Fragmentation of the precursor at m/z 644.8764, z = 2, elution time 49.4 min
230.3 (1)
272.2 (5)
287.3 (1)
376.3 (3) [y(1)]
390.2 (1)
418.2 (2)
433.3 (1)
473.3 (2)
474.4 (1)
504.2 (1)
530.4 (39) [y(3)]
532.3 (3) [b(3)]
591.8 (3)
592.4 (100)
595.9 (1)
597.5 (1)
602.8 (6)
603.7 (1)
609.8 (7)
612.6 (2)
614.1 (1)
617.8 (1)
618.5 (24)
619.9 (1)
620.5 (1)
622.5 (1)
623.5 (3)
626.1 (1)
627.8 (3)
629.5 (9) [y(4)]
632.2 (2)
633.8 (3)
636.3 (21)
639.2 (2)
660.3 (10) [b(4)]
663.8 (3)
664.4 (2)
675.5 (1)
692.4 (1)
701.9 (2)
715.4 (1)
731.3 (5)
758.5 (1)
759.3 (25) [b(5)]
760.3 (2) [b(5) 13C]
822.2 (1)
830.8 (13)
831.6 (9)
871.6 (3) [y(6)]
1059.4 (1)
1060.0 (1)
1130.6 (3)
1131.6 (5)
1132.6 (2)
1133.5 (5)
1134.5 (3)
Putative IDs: {"[+229.1629]-GMNQVPGK[+229.1629]": "very high, 99%"}
Modified residues: a TMT 6/10/11-plex tag on the N-terminus and a TMT 6/10/11-plex tag on K8
Precursor mass error: +0.6 ppm
Intensity explained: 26%
Bonds covered: 5 of 7
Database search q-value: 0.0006
Precursor neutral mass: 1287.738 Da
Order not shown by the fragments: G1-M2, P6-G7

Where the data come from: The sample was sourced from Mus musculus. Protease: trypsin. Fragmentation = CID. Low-resolution MS/MS; allow 0.5 m/z on fragment masses.